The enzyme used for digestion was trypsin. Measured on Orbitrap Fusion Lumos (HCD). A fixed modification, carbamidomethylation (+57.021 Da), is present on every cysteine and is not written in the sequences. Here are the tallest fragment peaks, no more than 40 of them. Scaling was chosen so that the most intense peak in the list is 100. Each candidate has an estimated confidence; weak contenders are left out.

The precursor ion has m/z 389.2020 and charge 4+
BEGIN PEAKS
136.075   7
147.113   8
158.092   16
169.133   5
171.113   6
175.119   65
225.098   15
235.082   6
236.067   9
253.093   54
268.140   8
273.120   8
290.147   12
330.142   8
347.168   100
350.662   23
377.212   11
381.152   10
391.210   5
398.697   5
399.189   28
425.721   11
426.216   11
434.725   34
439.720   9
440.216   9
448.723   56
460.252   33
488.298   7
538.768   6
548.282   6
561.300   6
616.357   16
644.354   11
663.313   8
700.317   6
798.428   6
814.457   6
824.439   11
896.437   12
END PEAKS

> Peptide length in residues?
Residues: 13.

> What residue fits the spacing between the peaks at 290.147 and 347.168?
The gap equals 57.021 and corresponds to glycine (G), which has a residue mass of 57.021.

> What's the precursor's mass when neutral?
1552.779 Da [(m/z − 1.00728) × 4].

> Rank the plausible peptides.
N[Deamidated]HQYRPVPTLGDR
Probability: 0.98

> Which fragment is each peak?
| m/z | ion |
|---|---|
| 175.119 | y1 |
| 290.147 | y2 |
| 347.168 | y3 |
| 460.252 | y4 |
| 561.300 | y5 |
| 253.093 | b2 |
| 381.152 | b3 |
| 700.317 | b5 |
| 350.662 | b5++ |
| 399.189 | b6++ |
| 896.437 | b7 |
| 448.723 | b7++ |
| 158.092 | y1-NH3 |
| 273.120 | y2-NH3 |
| 330.142 | y3-NH3 |
| 235.082 | b2-H2O |
| 236.067 | b2-NH3 |
| 439.720 | b7-H2O++ |
| 538.768 | b9-H2O++ |
| 225.098 | a2 |
| 171.113 | int(LG) |
| 136.075 | immonium Y |

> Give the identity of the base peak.
m/z 347.168 represents y3, namely the last 3 residues (GDR), charge 1+.

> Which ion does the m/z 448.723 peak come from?
m/z 448.723 = b7++; the first 7 residues (NHQYRPV), charge 2+.

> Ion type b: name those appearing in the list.
b2, b3, b5, b6 and b7.